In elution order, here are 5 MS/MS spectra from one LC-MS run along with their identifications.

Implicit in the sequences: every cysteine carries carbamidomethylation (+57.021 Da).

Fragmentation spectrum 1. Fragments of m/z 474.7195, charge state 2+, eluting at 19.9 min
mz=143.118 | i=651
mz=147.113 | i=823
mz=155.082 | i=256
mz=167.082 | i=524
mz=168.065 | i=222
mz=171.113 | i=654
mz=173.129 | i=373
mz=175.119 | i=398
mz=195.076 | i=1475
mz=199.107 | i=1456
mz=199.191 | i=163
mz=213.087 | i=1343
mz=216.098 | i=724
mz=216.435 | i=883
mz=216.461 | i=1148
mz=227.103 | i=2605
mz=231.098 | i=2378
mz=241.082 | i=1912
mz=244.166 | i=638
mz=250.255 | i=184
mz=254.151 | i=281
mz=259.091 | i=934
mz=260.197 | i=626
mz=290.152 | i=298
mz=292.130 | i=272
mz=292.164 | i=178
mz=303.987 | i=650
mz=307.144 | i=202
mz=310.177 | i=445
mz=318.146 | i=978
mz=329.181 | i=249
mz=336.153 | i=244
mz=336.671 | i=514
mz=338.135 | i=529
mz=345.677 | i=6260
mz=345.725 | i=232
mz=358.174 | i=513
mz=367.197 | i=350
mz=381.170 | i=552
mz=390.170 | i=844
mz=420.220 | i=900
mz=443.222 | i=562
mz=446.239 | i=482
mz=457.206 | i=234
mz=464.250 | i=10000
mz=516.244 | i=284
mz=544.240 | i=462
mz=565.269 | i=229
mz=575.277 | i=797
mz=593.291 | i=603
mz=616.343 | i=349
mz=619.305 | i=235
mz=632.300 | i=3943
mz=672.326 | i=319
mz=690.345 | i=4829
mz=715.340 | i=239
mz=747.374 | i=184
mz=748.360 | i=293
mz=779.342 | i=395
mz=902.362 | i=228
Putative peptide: EEPEPGYK
Certainty: 99%
Elemental formula: C42H61N9O16
Bond coverage: 6 of 7
Source protein: Glutamine--tRNA ligase (QARS1, Q3MHH4)
Fragment ions:
mz=143.118 | i=651 | ion=none
mz=147.113 | i=823 | ion=y1
mz=155.082 | i=256 | ion=int(PG)
mz=167.082 | i=524 | ion=none
mz=168.065 | i=222 | ion=none
mz=171.113 | i=654 | ion=none
mz=173.129 | i=373 | ion=none
mz=175.119 | i=398 | ion=none
mz=195.076 | i=1475 | ion=none
mz=199.107 | i=1456 | ion=int(EP-CO)
mz=199.191 | i=163 | ion=none
mz=213.087 | i=1343 | ion=none
mz=216.098 | i=724 | ion=none
mz=216.435 | i=883 | ion=none
mz=216.461 | i=1148 | ion=none
mz=227.103 | i=2605 | ion=int(EP)
mz=231.098 | i=2378 | ion=a2
mz=241.082 | i=1912 | ion=b2-H2O
mz=244.166 | i=638 | ion=none
mz=250.255 | i=184 | ion=none
mz=254.151 | i=281 | ion=none
mz=259.091 | i=934 | ion=b2
mz=260.197 | i=626 | ion=none
mz=290.152 | i=298 | ion=none
mz=292.130 | i=272 | ion=none
mz=292.164 | i=178 | ion=y2-H2O
mz=303.987 | i=650 | ion=none
mz=307.144 | i=202 | ion=none
mz=310.177 | i=445 | ion=y2
mz=318.146 | i=978 | ion=int(PGY)
mz=329.181 | i=249 | ion=none
mz=336.153 | i=244 | ion=none
mz=336.671 | i=514 | ion=y6-H2O++
mz=338.135 | i=529 | ion=b3-H2O
mz=345.677 | i=6260 | ion=y6++
mz=345.725 | i=232 | ion=none
mz=358.174 | i=513 | ion=none
mz=367.197 | i=350 | ion=y3
mz=381.170 | i=552 | ion=none
mz=390.170 | i=844 | ion=none
mz=420.220 | i=900 | ion=none
mz=443.222 | i=562 | ion=none
mz=446.239 | i=482 | ion=y4-H2O
mz=457.206 | i=234 | ion=none
mz=464.250 | i=10000 | ion=y4
mz=516.244 | i=284 | ion=none
mz=544.240 | i=462 | ion=int(PEPGY)
mz=565.269 | i=229 | ion=none
mz=575.277 | i=797 | ion=y5-H2O
mz=593.291 | i=603 | ion=y5
mz=616.343 | i=349 | ion=none
mz=619.305 | i=235 | ion=none
mz=632.300 | i=3943 | ion=none
mz=672.326 | i=319 | ion=none
mz=690.345 | i=4829 | ion=y6
mz=715.340 | i=239 | ion=none
mz=747.374 | i=184 | ion=none
mz=748.360 | i=293 | ion=none
mz=779.342 | i=395 | ion=none
mz=902.362 | i=228 | ion=none

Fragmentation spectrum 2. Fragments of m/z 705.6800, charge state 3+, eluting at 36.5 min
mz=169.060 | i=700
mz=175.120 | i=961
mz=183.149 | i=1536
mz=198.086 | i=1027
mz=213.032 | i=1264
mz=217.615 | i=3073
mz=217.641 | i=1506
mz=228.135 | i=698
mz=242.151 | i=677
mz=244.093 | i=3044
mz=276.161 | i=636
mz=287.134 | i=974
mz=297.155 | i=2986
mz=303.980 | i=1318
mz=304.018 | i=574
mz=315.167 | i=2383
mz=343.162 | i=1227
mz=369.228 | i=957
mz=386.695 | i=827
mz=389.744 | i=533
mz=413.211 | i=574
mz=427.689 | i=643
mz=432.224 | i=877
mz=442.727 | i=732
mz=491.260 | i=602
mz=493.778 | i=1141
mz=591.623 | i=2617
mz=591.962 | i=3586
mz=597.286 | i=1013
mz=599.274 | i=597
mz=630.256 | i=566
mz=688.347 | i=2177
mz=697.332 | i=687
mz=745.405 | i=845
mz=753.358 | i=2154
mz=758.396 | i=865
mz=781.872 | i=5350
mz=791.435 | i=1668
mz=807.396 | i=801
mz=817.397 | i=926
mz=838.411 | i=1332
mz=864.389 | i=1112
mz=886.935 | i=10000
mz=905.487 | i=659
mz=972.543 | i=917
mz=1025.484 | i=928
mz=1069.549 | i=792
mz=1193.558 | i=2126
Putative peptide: EGGVPLGPSQPAHAAQADQER
Certainty: 90%
Elemental formula: C88H139N29O32
Bond coverage: 9 of 20
Source protein: Autophagy-related protein 13 (ATG13, Q08DY8)
Fragment ions:
mz=169.060 | i=700 | ion=b2-H2O
mz=175.120 | i=961 | ion=y1
mz=183.149 | i=1536 | ion=none
mz=198.086 | i=1027 | ion=none
mz=213.032 | i=1264 | ion=none
mz=217.615 | i=3073 | ion=none
mz=217.641 | i=1506 | ion=none
mz=228.135 | i=698 | ion=none
mz=242.151 | i=677 | ion=none
mz=244.093 | i=3044 | ion=b3
mz=276.161 | i=636 | ion=none
mz=287.134 | i=974 | ion=y2-NH3
mz=297.155 | i=2986 | ion=int(QPA)
mz=303.980 | i=1318 | ion=none
mz=304.018 | i=574 | ion=none
mz=315.167 | i=2383 | ion=a4
mz=343.162 | i=1227 | ion=b4
mz=369.228 | i=957 | ion=none
mz=386.695 | i=827 | ion=none
mz=389.744 | i=533 | ion=none
mz=413.211 | i=574 | ion=none
mz=427.689 | i=643 | ion=none
mz=432.224 | i=877 | ion=y3
mz=442.727 | i=732 | ion=none
mz=491.260 | i=602 | ion=none
mz=493.778 | i=1141 | ion=none
mz=591.623 | i=2617 | ion=none
mz=591.962 | i=3586 | ion=none
mz=597.286 | i=1013 | ion=y11++
mz=599.274 | i=597 | ion=none
mz=630.256 | i=566 | ion=none
mz=688.347 | i=2177 | ion=none
mz=697.332 | i=687 | ion=none
mz=745.405 | i=845 | ion=none
mz=753.358 | i=2154 | ion=y14++
mz=758.396 | i=865 | ion=none
mz=781.872 | i=5350 | ion=y15++
mz=791.435 | i=1668 | ion=none
mz=807.396 | i=801 | ion=none
mz=817.397 | i=926 | ion=none
mz=838.411 | i=1332 | ion=y16++
mz=864.389 | i=1112 | ion=none
mz=886.935 | i=10000 | ion=y17++
mz=905.487 | i=659 | ion=none
mz=972.543 | i=917 | ion=none
mz=1025.484 | i=928 | ion=y9
mz=1069.549 | i=792 | ion=none
mz=1193.558 | i=2126 | ion=y11

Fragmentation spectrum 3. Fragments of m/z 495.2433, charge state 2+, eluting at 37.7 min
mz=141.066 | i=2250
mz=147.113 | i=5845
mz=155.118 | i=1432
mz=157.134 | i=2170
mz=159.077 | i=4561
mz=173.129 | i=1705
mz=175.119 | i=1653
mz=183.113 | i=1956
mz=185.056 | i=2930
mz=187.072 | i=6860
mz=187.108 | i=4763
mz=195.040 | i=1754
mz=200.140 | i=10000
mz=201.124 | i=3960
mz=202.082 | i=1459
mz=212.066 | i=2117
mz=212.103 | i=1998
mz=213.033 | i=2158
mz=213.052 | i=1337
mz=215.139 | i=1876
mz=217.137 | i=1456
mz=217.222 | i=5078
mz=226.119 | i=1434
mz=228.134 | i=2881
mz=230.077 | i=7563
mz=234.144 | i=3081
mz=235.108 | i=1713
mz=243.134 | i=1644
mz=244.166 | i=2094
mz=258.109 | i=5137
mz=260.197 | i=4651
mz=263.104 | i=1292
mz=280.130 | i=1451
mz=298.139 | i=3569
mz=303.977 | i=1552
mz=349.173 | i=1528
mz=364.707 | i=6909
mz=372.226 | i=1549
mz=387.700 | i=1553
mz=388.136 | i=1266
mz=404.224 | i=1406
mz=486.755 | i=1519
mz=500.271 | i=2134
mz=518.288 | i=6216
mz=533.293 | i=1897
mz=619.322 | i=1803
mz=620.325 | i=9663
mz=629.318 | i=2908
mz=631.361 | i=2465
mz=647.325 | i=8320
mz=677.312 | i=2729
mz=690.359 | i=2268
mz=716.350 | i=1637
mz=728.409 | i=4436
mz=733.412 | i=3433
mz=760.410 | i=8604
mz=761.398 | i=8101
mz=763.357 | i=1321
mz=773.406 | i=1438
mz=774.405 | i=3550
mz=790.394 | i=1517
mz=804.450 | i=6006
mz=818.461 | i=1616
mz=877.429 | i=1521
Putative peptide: DNLEEEIK
Certainty: 99%
Elemental formula: C41H68N10O18
Bond coverage: 5 of 7
Source protein: Thyroid hormone receptor interactor 11 (TRIP11, A0A3Q1MQ84)
Fragment ions:
mz=141.066 | i=2250 | ion=none
mz=147.113 | i=5845 | ion=y1
mz=155.118 | i=1432 | ion=none
mz=157.134 | i=2170 | ion=none
mz=159.077 | i=4561 | ion=none
mz=173.129 | i=1705 | ion=none
mz=175.119 | i=1653 | ion=none
mz=183.113 | i=1956 | ion=none
mz=185.056 | i=2930 | ion=none
mz=187.072 | i=6860 | ion=none
mz=187.108 | i=4763 | ion=none
mz=195.040 | i=1754 | ion=none
mz=200.140 | i=10000 | ion=none
mz=201.124 | i=3960 | ion=none
mz=202.082 | i=1459 | ion=a2
mz=212.066 | i=2117 | ion=b2-H2O
mz=212.103 | i=1998 | ion=none
mz=213.033 | i=2158 | ion=none
mz=213.052 | i=1337 | ion=b2-NH3
mz=215.139 | i=1876 | ion=none
mz=217.137 | i=1456 | ion=none
mz=217.222 | i=5078 | ion=none
mz=226.119 | i=1434 | ion=none
mz=228.134 | i=2881 | ion=none
mz=230.077 | i=7563 | ion=b2
mz=234.144 | i=3081 | ion=none
mz=235.108 | i=1713 | ion=none
mz=243.134 | i=1644 | ion=none
mz=244.166 | i=2094 | ion=none
mz=258.109 | i=5137 | ion=none
mz=260.197 | i=4651 | ion=y2
mz=263.104 | i=1292 | ion=none
mz=280.130 | i=1451 | ion=none
mz=298.139 | i=3569 | ion=none
mz=303.977 | i=1552 | ion=none
mz=349.173 | i=1528 | ion=none
mz=364.707 | i=6909 | ion=none
mz=372.226 | i=1549 | ion=none
mz=387.700 | i=1553 | ion=none
mz=388.136 | i=1266 | ion=int(EEE)
mz=404.224 | i=1406 | ion=none
mz=486.755 | i=1519 | ion=none
mz=500.271 | i=2134 | ion=y4-H2O
mz=518.288 | i=6216 | ion=y4
mz=533.293 | i=1897 | ion=none
mz=619.322 | i=1803 | ion=none
mz=620.325 | i=9663 | ion=none
mz=629.318 | i=2908 | ion=y5-H2O
mz=631.361 | i=2465 | ion=none
mz=647.325 | i=8320 | ion=y5
mz=677.312 | i=2729 | ion=none
mz=690.359 | i=2268 | ion=none
mz=716.350 | i=1637 | ion=none
mz=728.409 | i=4436 | ion=none
mz=733.412 | i=3433 | ion=none
mz=760.410 | i=8604 | ion=y6
mz=761.398 | i=8101 | ion=none
mz=763.357 | i=1321 | ion=none
mz=773.406 | i=1438 | ion=none
mz=774.405 | i=3550 | ion=none
mz=790.394 | i=1517 | ion=none
mz=804.450 | i=6006 | ion=none
mz=818.461 | i=1616 | ion=none
mz=877.429 | i=1521 | ion=none

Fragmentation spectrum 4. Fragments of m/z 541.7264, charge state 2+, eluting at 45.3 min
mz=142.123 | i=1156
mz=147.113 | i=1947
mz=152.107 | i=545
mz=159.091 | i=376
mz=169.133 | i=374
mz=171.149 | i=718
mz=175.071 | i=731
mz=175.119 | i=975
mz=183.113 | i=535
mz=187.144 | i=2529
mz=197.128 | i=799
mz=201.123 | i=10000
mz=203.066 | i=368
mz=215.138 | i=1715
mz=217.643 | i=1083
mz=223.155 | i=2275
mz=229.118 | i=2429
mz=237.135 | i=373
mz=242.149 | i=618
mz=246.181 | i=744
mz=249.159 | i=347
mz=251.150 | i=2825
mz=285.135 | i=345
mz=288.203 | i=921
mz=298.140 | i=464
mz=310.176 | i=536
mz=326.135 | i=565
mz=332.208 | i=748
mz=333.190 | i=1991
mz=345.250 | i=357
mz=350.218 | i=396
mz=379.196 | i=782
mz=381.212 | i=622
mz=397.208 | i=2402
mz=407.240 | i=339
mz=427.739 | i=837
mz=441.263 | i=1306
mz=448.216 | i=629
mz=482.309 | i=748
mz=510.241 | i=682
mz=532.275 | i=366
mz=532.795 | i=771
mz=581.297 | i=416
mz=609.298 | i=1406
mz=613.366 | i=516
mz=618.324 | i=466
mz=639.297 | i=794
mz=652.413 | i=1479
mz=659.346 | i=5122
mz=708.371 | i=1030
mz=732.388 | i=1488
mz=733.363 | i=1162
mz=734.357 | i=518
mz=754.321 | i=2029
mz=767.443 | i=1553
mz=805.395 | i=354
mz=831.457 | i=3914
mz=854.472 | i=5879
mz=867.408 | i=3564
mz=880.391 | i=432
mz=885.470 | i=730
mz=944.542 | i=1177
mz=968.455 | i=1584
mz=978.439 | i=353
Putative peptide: DSM(+15.99)DGLDWK
Certainty: 90%
Elemental formula: C45H67N11O18S
Bond coverage: 6 of 8
Fragment ions:
mz=142.123 | i=1156 | ion=none
mz=147.113 | i=1947 | ion=y1
mz=152.107 | i=545 | ion=none
mz=159.091 | i=376 | ion=imm(W)
mz=169.133 | i=374 | ion=none
mz=171.149 | i=718 | ion=none
mz=175.071 | i=731 | ion=a2
mz=175.119 | i=975 | ion=none
mz=183.113 | i=535 | ion=none
mz=187.144 | i=2529 | ion=none
mz=197.128 | i=799 | ion=none
mz=201.123 | i=10000 | ion=none
mz=203.066 | i=368 | ion=b2
mz=215.138 | i=1715 | ion=none
mz=217.643 | i=1083 | ion=none
mz=223.155 | i=2275 | ion=none
mz=229.118 | i=2429 | ion=none
mz=237.135 | i=373 | ion=none
mz=242.149 | i=618 | ion=none
mz=246.181 | i=744 | ion=none
mz=249.159 | i=347 | ion=none
mz=251.150 | i=2825 | ion=none
mz=285.135 | i=345 | ion=none
mz=288.203 | i=921 | ion=none
mz=298.140 | i=464 | ion=none
mz=310.176 | i=536 | ion=none
mz=326.135 | i=565 | ion=none
mz=332.208 | i=748 | ion=none
mz=333.190 | i=1991 | ion=y2
mz=345.250 | i=357 | ion=none
mz=350.218 | i=396 | ion=none
mz=379.196 | i=782 | ion=none
mz=381.212 | i=622 | ion=none
mz=397.208 | i=2402 | ion=none
mz=407.240 | i=339 | ion=none
mz=427.739 | i=837 | ion=none
mz=441.263 | i=1306 | ion=none
mz=448.216 | i=629 | ion=y3
mz=482.309 | i=748 | ion=none
mz=510.241 | i=682 | ion=none
mz=532.275 | i=366 | ion=none
mz=532.795 | i=771 | ion=none
mz=581.297 | i=416 | ion=none
mz=609.298 | i=1406 | ion=none
mz=613.366 | i=516 | ion=none
mz=618.324 | i=466 | ion=y5
mz=639.297 | i=794 | ion=none
mz=652.413 | i=1479 | ion=none
mz=659.346 | i=5122 | ion=none
mz=708.371 | i=1030 | ion=none
mz=732.388 | i=1488 | ion=none
mz=733.363 | i=1162 | ion=y6
mz=734.357 | i=518 | ion=none
mz=754.321 | i=2029 | ion=none
mz=767.443 | i=1553 | ion=none
mz=805.395 | i=354 | ion=none
mz=831.457 | i=3914 | ion=none
mz=854.472 | i=5879 | ion=none
mz=867.408 | i=3564 | ion=none
mz=880.391 | i=432 | ion=y7
mz=885.470 | i=730 | ion=none
mz=944.542 | i=1177 | ion=none
mz=968.455 | i=1584 | ion=none
mz=978.439 | i=353 | ion=none
Likely also present: DLSDGIHVVK, charge 2, m/z 541.80; its peaks: b2 229.118, y2 246.181, y3 345.250, y4 482.309, y6 652.413, y7 767.443, y8 854.472

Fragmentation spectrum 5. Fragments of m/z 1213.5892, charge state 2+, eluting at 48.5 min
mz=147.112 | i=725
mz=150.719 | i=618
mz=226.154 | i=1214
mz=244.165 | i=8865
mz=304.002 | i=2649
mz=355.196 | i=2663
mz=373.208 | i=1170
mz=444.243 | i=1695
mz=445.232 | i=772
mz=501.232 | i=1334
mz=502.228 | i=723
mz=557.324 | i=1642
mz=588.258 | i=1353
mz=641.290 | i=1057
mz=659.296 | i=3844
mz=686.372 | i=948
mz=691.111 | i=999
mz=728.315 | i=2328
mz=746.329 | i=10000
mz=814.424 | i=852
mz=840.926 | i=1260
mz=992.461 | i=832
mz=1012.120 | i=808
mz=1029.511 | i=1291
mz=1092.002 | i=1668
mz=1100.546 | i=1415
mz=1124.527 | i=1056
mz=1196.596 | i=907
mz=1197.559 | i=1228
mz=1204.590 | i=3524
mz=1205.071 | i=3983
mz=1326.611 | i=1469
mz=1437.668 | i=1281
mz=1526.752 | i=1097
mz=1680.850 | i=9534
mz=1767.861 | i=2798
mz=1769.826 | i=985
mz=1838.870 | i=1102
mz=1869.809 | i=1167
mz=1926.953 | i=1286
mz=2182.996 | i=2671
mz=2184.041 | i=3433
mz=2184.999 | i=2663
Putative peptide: KDEGASASPGPSLEASQQELAEPK
Certainty: 99%
Elemental formula: C101H164N28O41
Bond coverage: 15 of 23
Source protein: GAGE domain-containing protein (LOC100848555, A0A3Q1MN52)
Fragment ions:
mz=147.112 | i=725 | ion=y1
mz=150.719 | i=618 | ion=none
mz=226.154 | i=1214 | ion=y2-H2O
mz=244.165 | i=8865 | ion=y2
mz=304.002 | i=2649 | ion=none
mz=355.196 | i=2663 | ion=y3-H2O
mz=373.208 | i=1170 | ion=y3
mz=444.243 | i=1695 | ion=y4
mz=445.232 | i=772 | ion=none
mz=501.232 | i=1334 | ion=b5
mz=502.228 | i=723 | ion=none
mz=557.324 | i=1642 | ion=y5
mz=588.258 | i=1353 | ion=b6
mz=641.290 | i=1057 | ion=b7-H2O
mz=659.296 | i=3844 | ion=b7
mz=686.372 | i=948 | ion=y6
mz=691.111 | i=999 | ion=none
mz=728.315 | i=2328 | ion=b8-H2O
mz=746.329 | i=10000 | ion=b8
mz=814.424 | i=852 | ion=y7
mz=840.926 | i=1260 | ion=y16++
mz=992.461 | i=832 | ion=none
mz=1012.120 | i=808 | ion=none
mz=1029.511 | i=1291 | ion=y9
mz=1092.002 | i=1668 | ion=b22++
mz=1100.546 | i=1415 | ion=y10
mz=1124.527 | i=1056 | ion=none
mz=1196.596 | i=907 | ion=none
mz=1197.559 | i=1228 | ion=b13
mz=1204.590 | i=3524 | ion=prec-H2O++
mz=1205.071 | i=3983 | ion=prec-NH3++
mz=1326.611 | i=1469 | ion=b14
mz=1437.668 | i=1281 | ion=none
mz=1526.752 | i=1097 | ion=y14
mz=1680.850 | i=9534 | ion=y16
mz=1767.861 | i=2798 | ion=y17
mz=1769.826 | i=985 | ion=none
mz=1838.870 | i=1102 | ion=y18
mz=1869.809 | i=1167 | ion=b19
mz=1926.953 | i=1286 | ion=none
mz=2182.996 | i=2671 | ion=b22
mz=2184.041 | i=3433 | ion=none
mz=2184.999 | i=2663 | ion=none

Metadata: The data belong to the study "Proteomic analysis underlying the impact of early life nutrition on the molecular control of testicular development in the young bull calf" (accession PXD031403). Organism of origin: Bos taurus. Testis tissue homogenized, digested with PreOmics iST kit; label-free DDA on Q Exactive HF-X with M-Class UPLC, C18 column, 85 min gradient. Conditions of this sample: material: testes parenchyma. Proteins were proteolysed with trypsin. Which fragmentation method? HCD.